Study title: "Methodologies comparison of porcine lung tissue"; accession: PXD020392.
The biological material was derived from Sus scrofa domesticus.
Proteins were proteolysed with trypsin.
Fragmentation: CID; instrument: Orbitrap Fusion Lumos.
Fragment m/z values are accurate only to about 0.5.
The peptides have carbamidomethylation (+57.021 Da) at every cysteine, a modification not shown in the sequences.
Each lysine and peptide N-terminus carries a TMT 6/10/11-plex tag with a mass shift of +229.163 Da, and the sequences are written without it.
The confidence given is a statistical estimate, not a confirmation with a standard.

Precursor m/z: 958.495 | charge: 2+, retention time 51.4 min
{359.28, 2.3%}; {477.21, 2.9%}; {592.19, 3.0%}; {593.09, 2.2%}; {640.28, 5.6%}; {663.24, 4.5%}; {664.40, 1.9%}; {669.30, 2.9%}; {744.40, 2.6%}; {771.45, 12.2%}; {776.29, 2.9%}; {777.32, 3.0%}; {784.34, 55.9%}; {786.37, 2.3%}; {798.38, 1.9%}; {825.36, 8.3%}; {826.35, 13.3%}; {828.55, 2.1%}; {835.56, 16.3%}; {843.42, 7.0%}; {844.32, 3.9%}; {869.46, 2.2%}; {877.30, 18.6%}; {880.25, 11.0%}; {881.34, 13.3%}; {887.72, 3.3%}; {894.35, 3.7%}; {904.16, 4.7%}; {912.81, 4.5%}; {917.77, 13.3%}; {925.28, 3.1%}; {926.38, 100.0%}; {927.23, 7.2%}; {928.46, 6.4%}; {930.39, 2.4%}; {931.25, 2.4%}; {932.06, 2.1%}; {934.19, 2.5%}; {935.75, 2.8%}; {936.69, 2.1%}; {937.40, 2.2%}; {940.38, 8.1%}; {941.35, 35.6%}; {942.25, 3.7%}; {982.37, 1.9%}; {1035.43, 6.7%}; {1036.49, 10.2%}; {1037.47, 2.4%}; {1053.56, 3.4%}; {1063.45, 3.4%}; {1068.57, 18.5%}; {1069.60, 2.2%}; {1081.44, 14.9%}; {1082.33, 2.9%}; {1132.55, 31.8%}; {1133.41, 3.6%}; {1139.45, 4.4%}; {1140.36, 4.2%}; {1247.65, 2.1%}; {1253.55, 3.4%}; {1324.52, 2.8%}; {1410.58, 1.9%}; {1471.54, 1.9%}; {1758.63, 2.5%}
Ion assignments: 835.56 -> y5, 1035.43 -> y7 +TV, 1132.55 -> y8 +P, 1247.65 -> y9 +D, 1410.58 -> y10 +Y, 669.30 -> b3 +EFY, 784.34 -> b4 +D, 881.34 -> b5 +P, 982.37 -> b6 +T, 1081.44 -> b7 +V, 1063.45 -> b7-H2O, 1053.56 -> a7, 1082.33 -> b7 13C, 1133.41 -> y8 13C
Best hit: EFYDPTVPM[+15.9949]SQK [high, 99%]
Mods: oxidation on M9
Theoretical neutral mass: 1914.9803 Da
Explained intensity: 30%
Cleavages seen: 6 of 11
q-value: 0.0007
Precursor neutral mass: 1914.975 Da
Residues whose order the peaks leave open: E1-F2, P8-K12